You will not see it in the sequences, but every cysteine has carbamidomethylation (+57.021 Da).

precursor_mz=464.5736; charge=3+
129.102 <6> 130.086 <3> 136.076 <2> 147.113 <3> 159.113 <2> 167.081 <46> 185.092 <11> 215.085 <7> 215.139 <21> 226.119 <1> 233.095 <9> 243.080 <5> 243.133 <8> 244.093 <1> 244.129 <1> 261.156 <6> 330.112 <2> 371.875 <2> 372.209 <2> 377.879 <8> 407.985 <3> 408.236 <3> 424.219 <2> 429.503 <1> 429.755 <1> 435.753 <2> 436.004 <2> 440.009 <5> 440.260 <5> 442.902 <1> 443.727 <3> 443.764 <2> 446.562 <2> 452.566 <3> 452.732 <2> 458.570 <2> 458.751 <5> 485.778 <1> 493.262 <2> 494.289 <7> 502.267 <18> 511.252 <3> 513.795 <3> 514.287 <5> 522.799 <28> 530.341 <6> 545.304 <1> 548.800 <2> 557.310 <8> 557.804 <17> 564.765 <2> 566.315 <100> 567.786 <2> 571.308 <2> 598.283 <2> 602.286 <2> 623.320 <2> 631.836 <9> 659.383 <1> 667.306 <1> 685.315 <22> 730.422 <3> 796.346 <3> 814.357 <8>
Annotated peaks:
| m/z | ion |
|---|---|
| 566.315 | y10++ |
| 522.799 | y9++ |
| 557.804 | y10-NH3++ |
| 233.095 | a2 |
| 631.836 | y11++ |
| 557.310 | y10-H2O++ |
| 377.879 | y10+++ |
| 494.289 | y8++ |
| 129.102 | y1-H2O |
| 530.341 | y4 |
| 514.287 | y9-NH3++ |
| 243.080 | b2-H2O |
| 147.113 | y1 |
| 730.422 | y6 |
| 513.795 | y9-H2O++ |
| 130.086 | y1-NH3 |
| 458.570 | parent-H2O+++ |
| 443.764 | y7++ |
| 330.112 | b3-H2O |
| 564.765 | b10-H2O++ |
| 623.320 | y11-NH3++ |
| 485.778 | y8-NH3++ |
| 659.383 | y5 |
Proposed peptide: EMSGTRAEQRVK, probability 0.99
Formula: C55H98N20O20S; Precursor mass error: +0.2 ppm; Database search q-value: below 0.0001; From protein: Dihydrolipoyllysine-residue succinyltransferase component of 2-oxoglutarate dehydrogenase complex, mitochondrial (LOC113492358, A0A7E5VBH2); Position in protein: 235-246; Organism: Trichoplusia ni; Order not fixed by the main ion series: Q9-V11

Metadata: Taxonomy: Trichoplusia ni. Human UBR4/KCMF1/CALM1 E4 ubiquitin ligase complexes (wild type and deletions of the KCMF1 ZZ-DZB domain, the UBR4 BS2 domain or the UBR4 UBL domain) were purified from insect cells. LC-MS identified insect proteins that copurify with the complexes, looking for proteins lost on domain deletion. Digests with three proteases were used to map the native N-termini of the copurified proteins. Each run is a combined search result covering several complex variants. Sample details: strain: High Five cells; material: purified recombinant human UBR4/KCMF1/CALM1 complex with copurified insect proteins; extract: HisTrap affinity and size-exclusion purification. The enzyme used for digestion was trypsin. Acquisition details: instrument Orbitrap Exploris 480, fragmentation HCD.